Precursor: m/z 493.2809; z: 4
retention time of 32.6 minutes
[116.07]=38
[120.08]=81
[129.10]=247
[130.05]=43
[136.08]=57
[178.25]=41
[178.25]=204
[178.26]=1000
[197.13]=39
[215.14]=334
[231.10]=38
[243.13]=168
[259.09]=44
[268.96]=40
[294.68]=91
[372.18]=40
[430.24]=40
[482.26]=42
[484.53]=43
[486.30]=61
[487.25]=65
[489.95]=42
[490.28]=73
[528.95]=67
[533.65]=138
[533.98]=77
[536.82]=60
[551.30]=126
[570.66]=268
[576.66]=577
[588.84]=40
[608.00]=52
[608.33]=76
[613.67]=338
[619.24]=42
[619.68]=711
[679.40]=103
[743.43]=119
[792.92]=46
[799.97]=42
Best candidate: LEEIQKKLEAAEERRK
Probability: 0.99
PTMs: none; Share of listed intensity explained: 49%; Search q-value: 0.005
Explained peaks: y1-H2O (129.10); a2 (215.14); int EE-CO (231.10); b2 (243.13); int EE (259.09); y4(2+) (294.68); b3 (372.18); y7(2+) (430.24); y13(3+) (533.65); y9(2+) (551.30); y14(3+) (576.66); y15(3+) (619.68); y11(2+) (679.40); y12(2+) (743.43); y13(2+) (799.97)

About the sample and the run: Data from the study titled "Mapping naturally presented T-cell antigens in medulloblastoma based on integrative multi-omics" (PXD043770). The sample material stems from Homo sapiens. Immunopeptidomics atlas of medulloblastoma: HLA class I and class II peptides were immunoprecipitated from tumors of patients and sequenced by LC-MS/MS to find tumor-associated antigens, compared against a benign immunopeptidome database and integrated with transcriptomic and epigenetic data. Each tumor gives HLA class I and, for some, class II eluates, often with repeated injections. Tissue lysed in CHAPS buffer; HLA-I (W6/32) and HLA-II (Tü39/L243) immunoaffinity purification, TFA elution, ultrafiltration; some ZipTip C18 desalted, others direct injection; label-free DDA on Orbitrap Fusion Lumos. Sample details: material: brain tumor tissue; clinical group: medulloblastoma; extract: HLA class II immunoprecipitation (Tü39 and L243). Measurement was carried out with no protease digestion. Fragmentation by HCD; spectra measured on Orbitrap Fusion Lumos.